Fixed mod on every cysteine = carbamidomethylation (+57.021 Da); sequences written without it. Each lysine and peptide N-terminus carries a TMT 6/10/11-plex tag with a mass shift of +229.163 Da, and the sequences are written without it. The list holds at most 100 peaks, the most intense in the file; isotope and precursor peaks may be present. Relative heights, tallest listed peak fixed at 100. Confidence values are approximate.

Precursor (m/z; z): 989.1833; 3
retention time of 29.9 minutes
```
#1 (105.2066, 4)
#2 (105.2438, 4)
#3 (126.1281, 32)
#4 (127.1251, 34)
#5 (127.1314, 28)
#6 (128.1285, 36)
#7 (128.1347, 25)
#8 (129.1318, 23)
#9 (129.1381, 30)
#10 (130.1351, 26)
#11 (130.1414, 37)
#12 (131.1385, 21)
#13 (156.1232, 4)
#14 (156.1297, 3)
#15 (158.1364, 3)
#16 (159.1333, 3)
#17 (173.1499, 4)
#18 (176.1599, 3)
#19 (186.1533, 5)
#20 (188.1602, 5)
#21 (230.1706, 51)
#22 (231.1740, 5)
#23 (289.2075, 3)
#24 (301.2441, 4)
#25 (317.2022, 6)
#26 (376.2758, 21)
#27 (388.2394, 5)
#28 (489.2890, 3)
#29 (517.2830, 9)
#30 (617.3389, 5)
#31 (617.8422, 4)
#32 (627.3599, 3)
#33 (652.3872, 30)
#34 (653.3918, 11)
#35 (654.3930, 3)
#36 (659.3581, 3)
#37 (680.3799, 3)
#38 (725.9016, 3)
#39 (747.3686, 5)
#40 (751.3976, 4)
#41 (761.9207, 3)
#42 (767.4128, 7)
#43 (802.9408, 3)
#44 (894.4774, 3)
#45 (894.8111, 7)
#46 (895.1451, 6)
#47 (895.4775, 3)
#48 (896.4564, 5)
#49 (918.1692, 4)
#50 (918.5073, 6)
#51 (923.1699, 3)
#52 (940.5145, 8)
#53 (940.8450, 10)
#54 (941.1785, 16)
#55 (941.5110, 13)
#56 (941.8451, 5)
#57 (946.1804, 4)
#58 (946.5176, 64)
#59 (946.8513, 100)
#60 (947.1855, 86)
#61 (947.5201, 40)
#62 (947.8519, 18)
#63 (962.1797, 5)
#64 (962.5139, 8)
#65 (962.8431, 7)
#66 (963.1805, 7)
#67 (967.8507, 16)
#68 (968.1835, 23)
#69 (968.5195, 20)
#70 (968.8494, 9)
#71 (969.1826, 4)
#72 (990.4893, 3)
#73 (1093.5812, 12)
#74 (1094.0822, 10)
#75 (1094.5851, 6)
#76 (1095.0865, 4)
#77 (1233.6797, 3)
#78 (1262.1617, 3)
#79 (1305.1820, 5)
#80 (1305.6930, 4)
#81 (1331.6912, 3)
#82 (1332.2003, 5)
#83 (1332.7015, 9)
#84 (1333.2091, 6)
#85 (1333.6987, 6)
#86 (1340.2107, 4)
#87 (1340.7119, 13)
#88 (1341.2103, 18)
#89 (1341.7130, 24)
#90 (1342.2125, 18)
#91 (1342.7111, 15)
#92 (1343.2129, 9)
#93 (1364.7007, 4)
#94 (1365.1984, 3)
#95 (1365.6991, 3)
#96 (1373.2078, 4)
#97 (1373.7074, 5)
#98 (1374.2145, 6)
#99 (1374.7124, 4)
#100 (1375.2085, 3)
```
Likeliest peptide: SAETEKEM[Oxidation]ANM[Oxidation]KEDFEK
Certainty: very high, 99%
Mods: oxidation on M8 and oxidation on M11 | Calculated monoisotopic mass: 2964.5232 Da | Precursor mass error: +1.7 ppm | Cleavages seen: 10 of 16 | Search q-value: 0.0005 | Protein: Myosin-4 (Myh4, Q5SX39) | Position in protein: 846-862 | Species: Mus musculus | Precursor neutral mass: 2964.528 Da | Residues the ladder does not order: T4-E5, K6-E7, M8-M11, F15-E16
Identified fragments: reporter ion (126.1281); reporter ion (127.1251); reporter ion (127.1314); reporter ion (128.1285); reporter ion (128.1347); reporter ion (129.1318); reporter ion (129.1381); reporter ion (130.1351); reporter ion (130.1414); reporter ion (131.1385); intact tag (230.1706); intact tag isotope (231.1740); a1 (289.2075); b1 (317.2022); y1 (376.2758); b2 (388.2394); a3 (489.2890); b3 (517.2830); b7^2 (617.3389); b7^2 isotope (617.8422); y6^2 (627.3599); y3 (652.3872); y3 isotope (653.3918); y3 2nd isotope (654.3930); b5 (747.3686); y4 (767.4128); y5 (896.4564); prec-64^3 (967.8507); prec-64^3 isotope (968.1835); prec-64^3 2nd isotope (968.5195); prec-64^3 3rd isotope (968.8494); b7 (1233.6797)

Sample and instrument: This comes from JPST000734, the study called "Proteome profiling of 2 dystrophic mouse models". Sample origin: Mus musculus. Sample details: strain: C57BL/6 background; material: tibialis anterior muscle; health: mixed: healthy and Duchenne muscular dystrophy models; multiplexed genotypes: wild type, mdx, mdx52 (3 mice each); fraction: IEF fraction 49. The peptides come from proteins digested with trypsin. Spectra were acquired by HCD fragmentation; the instrument was Q Exactive.